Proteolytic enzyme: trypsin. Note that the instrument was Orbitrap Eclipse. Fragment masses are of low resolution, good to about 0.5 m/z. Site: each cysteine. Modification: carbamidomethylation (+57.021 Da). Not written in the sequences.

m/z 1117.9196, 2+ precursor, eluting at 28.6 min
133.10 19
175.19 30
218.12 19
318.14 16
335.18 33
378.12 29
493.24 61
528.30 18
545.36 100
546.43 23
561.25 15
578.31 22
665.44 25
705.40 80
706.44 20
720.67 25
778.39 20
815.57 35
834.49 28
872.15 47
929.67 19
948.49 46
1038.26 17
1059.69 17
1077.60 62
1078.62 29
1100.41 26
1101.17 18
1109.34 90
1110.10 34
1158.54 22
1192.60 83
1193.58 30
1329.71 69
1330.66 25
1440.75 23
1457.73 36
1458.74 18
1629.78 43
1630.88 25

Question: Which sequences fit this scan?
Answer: CGCDLGDQHDENECPICR
Confidence: confident
Runners-up: none

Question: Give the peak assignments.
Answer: 545.36 = y_4, 1109.34 = p-H2O²⁺, 1192.60 = y_9, 705.40 = y_5, 1329.71 = y_10, 1077.60 = y_8, 493.24 = b_4, 872.15 = y_14²⁺, 948.49 = y_7, 1629.78 = y_13, 1457.73 = y_11, 815.57 = y_13²⁺, 335.18 = y_2, 1193.58 = y_9 M+1, 175.19 = y_1, 1078.62 = y_8 M+1, 378.12 = b_3, 834.49 = y_6, 1630.88 = y_13 M+1, 720.67 = y_11-H2O²⁺, 1330.66 = y_10 M+1, 665.44 = y_10²⁺, 546.43 = y_4 M+1, 1440.75 = y_11-NH3, 578.31 = a_5, 1158.54 = b_10, 706.44 = y_5 M+1, 778.39 = b_7, 218.12 = b_2, 929.67 = y_15²⁺, 133.10 = a_1, 528.30 = y_4-NH3, 1458.74 = y_11 M+1, 1038.26 = y_17²⁺, 318.14 = y_2-NH3

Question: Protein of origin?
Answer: GAP45 (TGME49_223940, S8GEQ1), residues 217 to 234.

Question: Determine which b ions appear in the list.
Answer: b2, b3, b4, b7 and b10.

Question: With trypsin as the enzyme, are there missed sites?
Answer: There are none.

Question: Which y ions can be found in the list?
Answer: y1, y2, y4, y5, y6, y7, y8, y9, y10, y11, y13, y14, y15 and y17.